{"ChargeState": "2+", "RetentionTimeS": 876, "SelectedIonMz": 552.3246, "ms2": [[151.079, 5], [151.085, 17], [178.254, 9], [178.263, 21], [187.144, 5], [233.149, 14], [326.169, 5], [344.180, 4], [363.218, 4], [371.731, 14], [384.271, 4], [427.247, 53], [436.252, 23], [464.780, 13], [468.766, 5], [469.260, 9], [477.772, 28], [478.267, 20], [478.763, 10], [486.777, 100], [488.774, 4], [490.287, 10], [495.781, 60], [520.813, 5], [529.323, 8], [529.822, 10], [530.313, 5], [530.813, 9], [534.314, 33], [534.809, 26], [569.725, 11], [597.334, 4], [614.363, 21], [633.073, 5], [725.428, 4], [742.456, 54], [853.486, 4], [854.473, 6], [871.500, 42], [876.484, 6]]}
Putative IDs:
1) KVRTEKETI [99%]
Theoretical neutral mass: 1102.6346 Da | Intensity explained: 60% | Bond coverage: 6 of 8 | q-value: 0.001 | Source protein: Nucleoprotein TPR (TPR, P12270) | Location: 1405-1413 | Species: Homo sapiens | Precursor neutral mass: 1102.635 Da | Residues the ladder does not order: K1-V2, T4-E5
Labelled peaks: y2 at 233.149, y3-H2O at 344.180, b6-NH3²⁺ at 363.218, b6²⁺ at 371.731, b3 at 384.271, b7-H2O²⁺ at 427.247, b7²⁺ at 436.252, b8-H2O²⁺ at 477.772, b8-NH3²⁺ at 478.267, b8²⁺ at 486.777, y4 at 490.287, b5-NH3 at 597.334, b5 at 614.363, b6-NH3 at 725.428, b6 at 742.456, b7-H2O at 853.486, b7-NH3 at 854.473, b7 at 871.500, y7 at 876.484

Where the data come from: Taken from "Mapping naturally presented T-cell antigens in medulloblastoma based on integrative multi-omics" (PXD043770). The sample is from Homo sapiens. The sample: material: brain tumor tissue; clinical group: medulloblastoma; extract: HLA class I immunoprecipitation (W6/32). The analysis was done without digesting the sample with a protease. These are CID spectra acquired on Orbitrap Fusion Lumos.